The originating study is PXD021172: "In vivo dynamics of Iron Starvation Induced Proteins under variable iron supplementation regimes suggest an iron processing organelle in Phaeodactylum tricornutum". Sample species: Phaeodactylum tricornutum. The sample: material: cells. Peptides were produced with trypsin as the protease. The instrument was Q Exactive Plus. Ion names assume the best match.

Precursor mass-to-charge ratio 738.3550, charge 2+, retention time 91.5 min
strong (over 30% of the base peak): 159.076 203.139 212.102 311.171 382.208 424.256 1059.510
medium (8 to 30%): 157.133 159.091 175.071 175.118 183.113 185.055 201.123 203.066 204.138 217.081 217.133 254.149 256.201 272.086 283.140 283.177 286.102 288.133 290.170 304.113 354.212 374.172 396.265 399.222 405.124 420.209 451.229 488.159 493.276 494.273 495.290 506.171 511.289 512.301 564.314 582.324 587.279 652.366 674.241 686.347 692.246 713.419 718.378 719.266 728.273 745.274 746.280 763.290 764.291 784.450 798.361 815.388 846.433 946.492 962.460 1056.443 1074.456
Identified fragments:
ion	m/z
y2 +AL	203.139
y3 +S	290.170
y7	713.419
y8 +A	784.450
b2 +DS	203.066
b4 +SD	405.124
b5 +T	506.171
b6 +W	692.246
b7 +A	763.290
b2-H2O	185.055
b3-H2O	272.086
b5-H2O	488.159
b6-H2O	674.241
b7-H2O	745.274
a2	175.071
internal-APN	283.140
internal-SDT-H2O	286.102
internal-SDT	304.113
internal-PNV	311.171
internal-APNV	382.208
internal-PNVL	424.256
internal-PNVLS	511.289
internal-PNVLSA	582.324
imm W	159.091
Sequence: DSSDTWAPNVLSAL
Probability correct: 99%
PTMs: none
Molecular formula: C64H98N16O24
Cleavages seen: 7 of 13
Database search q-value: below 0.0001
Order not shown by the fragments: D1-S2, S3-D4, P8-L11, A13-L14